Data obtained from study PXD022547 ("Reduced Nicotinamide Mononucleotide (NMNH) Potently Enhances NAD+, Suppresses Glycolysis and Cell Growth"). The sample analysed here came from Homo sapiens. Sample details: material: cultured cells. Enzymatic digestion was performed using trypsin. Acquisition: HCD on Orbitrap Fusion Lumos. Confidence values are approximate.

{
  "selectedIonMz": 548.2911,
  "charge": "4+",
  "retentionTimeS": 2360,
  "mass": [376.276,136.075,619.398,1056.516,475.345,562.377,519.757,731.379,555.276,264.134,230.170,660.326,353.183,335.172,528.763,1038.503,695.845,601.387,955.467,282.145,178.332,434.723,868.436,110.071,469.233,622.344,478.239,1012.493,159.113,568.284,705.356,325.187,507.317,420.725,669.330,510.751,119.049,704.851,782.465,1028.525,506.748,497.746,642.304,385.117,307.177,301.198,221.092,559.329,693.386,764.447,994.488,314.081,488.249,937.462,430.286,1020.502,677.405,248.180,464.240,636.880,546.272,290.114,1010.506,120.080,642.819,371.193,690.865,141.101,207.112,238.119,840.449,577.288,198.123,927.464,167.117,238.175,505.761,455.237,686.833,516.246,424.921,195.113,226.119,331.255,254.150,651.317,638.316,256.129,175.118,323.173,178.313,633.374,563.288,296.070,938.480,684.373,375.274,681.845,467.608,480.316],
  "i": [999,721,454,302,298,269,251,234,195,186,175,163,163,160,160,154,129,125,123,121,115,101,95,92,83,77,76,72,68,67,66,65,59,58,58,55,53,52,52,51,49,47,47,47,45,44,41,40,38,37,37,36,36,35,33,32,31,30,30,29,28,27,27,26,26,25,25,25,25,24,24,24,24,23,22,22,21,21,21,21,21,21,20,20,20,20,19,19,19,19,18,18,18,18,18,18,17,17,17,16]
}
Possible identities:
1. [TMT6plex]-SLEGDHSTPPSAYGSVK[TMT6plex] | 99%
Formula: C90[13C]8H154N22[15N]2O32
Calculated monoisotopic mass: 2189.1370 Da
Error: -0.8 ppm
Intensity explained: 73%
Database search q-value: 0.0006
Residues whose order the peaks leave open: S1-L2, G4-D5, P10-S11
Peak labels: 376.28 = y1 +K[TMT6plex], 475.35 = y2 +V, 238.18 = y2(2+), 562.38 = y3 +S, 619.40 = y4 +G, 782.47 = y5 +Y, 430.29 = b2 +[TMT6plex]-SL, 559.33 = b3 +E, 731.38 = b5 +GD, 868.44 = b6 +H, 434.72 = b6(2+), 955.47 = b7 +S, 478.24 = b7(2+), 1056.52 = b8 +T, 528.76 = b8(2+), 577.29 = b9(2+) +P, 669.33 = b11(2+) +PS, 704.85 = b12(2+) +A, 601.39 = y4-H2O, 301.20 = y4-H2O(2+), 764.45 = y5-H2O, 469.23 = b7-H2O(2+), 1038.50 = b8-H2O, 519.76 = b8-H2O(2+), 568.28 = b9-H2O(2+), 660.33 = b11-H2O(2+), 695.85 = b12-H2O(2+), 1028.53 = a8, 167.12 = PP-CO internal, 195.11 = PP internal, 221.09 = YG internal, 238.12 = PSA-H2O internal, 256.13 = PSA internal, 264.13 = PPS-H2O internal, 282.15 = PPS internal, 353.18 = PPSA internal, 516.25 = PPSAY internal, 110.07 = immonium H, 136.08 = immonium Y, 230.17 = cleaved tag, 705.36 = b12(2+) isotope